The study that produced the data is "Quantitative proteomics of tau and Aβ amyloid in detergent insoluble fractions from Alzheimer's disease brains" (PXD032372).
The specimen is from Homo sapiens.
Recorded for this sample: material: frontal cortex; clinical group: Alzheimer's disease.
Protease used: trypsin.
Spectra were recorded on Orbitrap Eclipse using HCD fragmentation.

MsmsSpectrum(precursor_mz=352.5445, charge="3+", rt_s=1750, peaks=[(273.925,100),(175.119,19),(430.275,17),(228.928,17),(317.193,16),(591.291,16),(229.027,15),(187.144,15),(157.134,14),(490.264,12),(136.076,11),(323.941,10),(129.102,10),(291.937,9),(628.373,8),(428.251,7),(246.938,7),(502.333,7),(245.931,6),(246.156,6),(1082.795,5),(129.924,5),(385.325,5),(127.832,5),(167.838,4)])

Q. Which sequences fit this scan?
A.
1) ALKDPTLAAR, probability 0.99

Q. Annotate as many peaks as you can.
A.
ion	m/z
y1	175.119
y2	246.156
y3	317.193
y4	430.275
y6	628.373
b4	428.251
a2	157.134

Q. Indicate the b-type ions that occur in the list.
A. b4.

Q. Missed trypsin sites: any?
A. The missed-cleavage count is 1, with no cut after K3.

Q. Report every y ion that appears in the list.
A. y1, y2, y3, y4 and y6.